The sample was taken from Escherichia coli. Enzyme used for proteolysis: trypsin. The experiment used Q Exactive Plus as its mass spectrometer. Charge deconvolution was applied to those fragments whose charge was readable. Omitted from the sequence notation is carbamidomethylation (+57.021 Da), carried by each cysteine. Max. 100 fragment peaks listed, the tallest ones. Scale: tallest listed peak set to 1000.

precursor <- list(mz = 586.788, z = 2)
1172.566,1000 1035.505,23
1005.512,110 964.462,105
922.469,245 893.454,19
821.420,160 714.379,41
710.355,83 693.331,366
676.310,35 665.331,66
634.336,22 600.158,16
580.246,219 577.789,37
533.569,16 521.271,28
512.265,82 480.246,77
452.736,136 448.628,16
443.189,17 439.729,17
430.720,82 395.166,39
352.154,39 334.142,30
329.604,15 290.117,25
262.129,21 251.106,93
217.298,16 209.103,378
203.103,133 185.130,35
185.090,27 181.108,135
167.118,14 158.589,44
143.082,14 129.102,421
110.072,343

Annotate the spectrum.
251.106,y2
352.154,y3
480.246,y4
893.454,y8
964.462,y9
1035.505,y10
209.103,b2
395.166,b4
580.246,b6
693.331,b7
821.420,b8
922.469,b9
512.265,b10++
334.142,y3-H2O
262.129,b3-H2O
676.310,b7-NH3
452.736,b9-H2O++
1005.512,b10-H2O
181.108,a2
665.331,a7
577.789,precursor-H2O++
1172.566,precursor
143.082,AA internal
185.090,TT-H2O internal
185.130,AL internal
203.103,TT internal
110.072,immonium H

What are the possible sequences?
HAADNALKTTM
Estimated confidence: 99%
Could also be: none

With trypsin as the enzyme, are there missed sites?
1 missed, following K8.

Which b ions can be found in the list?
b2, b4, b6, b7, b8, b9 and b10.

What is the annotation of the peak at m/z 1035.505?
Ion: y10. m/z: 1035.505. Corresponds to the last 10 residues (AADNALKTTM), charge 1+.

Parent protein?
D-alanine--D-alanine ligase A (ddlA, P0A6J9), residues 354 to 364.